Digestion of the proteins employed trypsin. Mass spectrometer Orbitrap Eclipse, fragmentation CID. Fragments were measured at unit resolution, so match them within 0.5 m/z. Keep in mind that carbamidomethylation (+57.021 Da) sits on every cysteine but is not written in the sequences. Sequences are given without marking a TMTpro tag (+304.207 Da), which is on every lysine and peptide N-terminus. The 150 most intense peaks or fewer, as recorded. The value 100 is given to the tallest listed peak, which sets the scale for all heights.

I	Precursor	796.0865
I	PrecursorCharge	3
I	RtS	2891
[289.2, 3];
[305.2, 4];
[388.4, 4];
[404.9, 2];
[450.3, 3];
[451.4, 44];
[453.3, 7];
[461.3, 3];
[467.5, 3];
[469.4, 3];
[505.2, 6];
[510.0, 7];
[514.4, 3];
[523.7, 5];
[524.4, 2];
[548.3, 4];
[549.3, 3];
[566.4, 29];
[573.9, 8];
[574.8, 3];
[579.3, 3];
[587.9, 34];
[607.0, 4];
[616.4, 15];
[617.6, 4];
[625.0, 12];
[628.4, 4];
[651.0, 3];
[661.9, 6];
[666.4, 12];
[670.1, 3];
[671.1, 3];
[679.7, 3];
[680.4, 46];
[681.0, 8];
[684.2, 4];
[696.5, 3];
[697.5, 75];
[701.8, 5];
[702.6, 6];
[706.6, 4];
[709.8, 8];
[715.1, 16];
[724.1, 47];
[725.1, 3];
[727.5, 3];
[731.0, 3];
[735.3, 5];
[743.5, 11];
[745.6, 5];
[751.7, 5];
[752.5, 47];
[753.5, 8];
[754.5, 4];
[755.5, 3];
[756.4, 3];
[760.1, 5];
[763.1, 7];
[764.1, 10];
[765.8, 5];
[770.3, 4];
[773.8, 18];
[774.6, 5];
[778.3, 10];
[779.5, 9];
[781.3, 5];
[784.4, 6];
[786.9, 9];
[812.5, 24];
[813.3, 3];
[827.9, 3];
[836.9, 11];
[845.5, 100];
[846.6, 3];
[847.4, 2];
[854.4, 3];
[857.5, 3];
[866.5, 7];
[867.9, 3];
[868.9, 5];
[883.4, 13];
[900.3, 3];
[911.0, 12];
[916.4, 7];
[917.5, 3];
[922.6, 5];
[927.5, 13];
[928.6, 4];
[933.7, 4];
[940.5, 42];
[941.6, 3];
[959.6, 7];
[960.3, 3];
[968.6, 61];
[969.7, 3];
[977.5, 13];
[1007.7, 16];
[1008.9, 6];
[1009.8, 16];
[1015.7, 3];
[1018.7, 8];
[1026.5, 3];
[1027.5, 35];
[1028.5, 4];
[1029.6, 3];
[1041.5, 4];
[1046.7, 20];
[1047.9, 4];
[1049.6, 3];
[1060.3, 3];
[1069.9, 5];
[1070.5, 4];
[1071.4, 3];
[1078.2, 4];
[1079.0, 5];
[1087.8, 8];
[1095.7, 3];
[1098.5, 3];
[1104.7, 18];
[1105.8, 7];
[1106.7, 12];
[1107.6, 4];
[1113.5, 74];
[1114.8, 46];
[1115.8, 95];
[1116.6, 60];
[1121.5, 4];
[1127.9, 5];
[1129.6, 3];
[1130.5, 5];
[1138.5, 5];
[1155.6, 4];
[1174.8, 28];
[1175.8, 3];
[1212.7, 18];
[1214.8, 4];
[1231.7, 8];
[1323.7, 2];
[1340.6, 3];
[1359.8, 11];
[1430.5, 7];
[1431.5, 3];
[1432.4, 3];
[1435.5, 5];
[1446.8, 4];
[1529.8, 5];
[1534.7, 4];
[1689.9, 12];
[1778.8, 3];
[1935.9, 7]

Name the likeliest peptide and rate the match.
#1 RLQACLQGQSGADMDK (99%)

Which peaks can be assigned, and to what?
y1 +K 451.4 | y2 +D 566.4 | y3 +M 697.5 | y4 +D 812.5 | y5 +A 883.4 | y6 +G 940.5 | y7 +S 1027.5 | y8 +Q 1155.6 | y9 +G 1212.7 | y9^2 607.0 | y10 +Q 1340.6 | y11^2 +L 727.5 | b1 +R 461.3 | b3 +LQ 702.6 | b5 +AC 933.7 | b6 +L 1046.7 | b7 +Q 1174.8 | b7^2 587.9 | b8 +G 1231.7 | b8^2 616.4 | b9 +Q 1359.8 | b9^2 680.4 | b10 +S 1446.8 | b10^2 724.1 | b11^2 +G 752.5 | b13 +AD 1689.9 | b13^2 845.5 | b14^2 +M 911.0 | b15 +D 1935.9 | b15^2 968.6 | y5-17 866.5 | y6-18 922.6 | b10-18^2 715.1 | b11-18^2 743.5 | b13-18^2 or b13-17^2 836.9 | y4+i 813.3 | y6+i 941.6 | y7+i 1028.5 | b6+i 1047.9 | b7+i 1175.8

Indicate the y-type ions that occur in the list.
y1, y2, y3, y4, y5, y6, y7, y8, y9, y10 and y11.

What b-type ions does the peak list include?
b1, b3, b5, b6, b7, b8, b9, b10, b11, b13, b14 and b15.

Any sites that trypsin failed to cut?
Cleavage did not occur after R1; the total is 1.